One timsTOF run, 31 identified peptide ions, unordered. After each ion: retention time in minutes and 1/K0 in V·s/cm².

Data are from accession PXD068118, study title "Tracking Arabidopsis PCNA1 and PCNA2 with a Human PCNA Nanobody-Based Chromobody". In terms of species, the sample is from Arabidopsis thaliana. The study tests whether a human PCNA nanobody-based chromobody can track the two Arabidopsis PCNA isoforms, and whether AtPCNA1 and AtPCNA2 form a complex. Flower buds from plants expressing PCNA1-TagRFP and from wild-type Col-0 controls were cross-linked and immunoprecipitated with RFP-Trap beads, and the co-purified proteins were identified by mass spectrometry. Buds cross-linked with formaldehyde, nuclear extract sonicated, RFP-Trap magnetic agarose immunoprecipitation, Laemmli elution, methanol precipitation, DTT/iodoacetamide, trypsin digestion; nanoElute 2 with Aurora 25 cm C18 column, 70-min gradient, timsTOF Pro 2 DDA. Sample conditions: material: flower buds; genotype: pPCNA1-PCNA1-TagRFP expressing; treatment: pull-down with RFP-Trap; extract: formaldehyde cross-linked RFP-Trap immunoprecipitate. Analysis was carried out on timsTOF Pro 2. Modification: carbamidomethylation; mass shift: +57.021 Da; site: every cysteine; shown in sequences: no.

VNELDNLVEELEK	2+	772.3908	71.7	1.016
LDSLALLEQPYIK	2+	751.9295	67.8	0.999
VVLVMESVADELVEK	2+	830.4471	72.1	1.058
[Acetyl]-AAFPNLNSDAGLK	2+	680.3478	56.7	0.967
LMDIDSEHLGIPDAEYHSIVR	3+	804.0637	58.1	0.963
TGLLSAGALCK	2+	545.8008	37.9	0.866
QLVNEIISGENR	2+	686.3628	39.7	0.944
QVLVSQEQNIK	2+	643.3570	20.2	0.946
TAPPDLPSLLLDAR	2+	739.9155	70.8	0.992
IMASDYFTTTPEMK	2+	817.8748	48.3	1.035
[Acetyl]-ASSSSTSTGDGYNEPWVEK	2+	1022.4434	35.6	1.168
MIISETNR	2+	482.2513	18.2	0.817
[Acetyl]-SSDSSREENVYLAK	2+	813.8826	20.2	1.100
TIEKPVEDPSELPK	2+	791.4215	24.1	1.005
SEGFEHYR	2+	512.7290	14.2	0.832
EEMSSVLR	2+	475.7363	23.0	0.800
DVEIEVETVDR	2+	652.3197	35.7	0.916
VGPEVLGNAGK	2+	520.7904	22.9	0.824
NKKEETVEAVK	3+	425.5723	11.7	0.778
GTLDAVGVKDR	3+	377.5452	17.2	0.763
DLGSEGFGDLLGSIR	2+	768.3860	72.8	1.007
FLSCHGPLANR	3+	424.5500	22.0	0.773
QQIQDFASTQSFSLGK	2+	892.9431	48.8	1.075
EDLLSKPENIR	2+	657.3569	25.5	0.949
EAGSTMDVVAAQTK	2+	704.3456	22.4	0.953
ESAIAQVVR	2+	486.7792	25.4	0.805
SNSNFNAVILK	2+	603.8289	39.2	0.891
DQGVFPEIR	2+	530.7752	41.7	0.832
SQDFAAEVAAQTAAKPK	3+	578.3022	31.4	0.889
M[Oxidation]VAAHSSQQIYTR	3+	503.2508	12.7	0.813
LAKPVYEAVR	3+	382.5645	18.9	0.779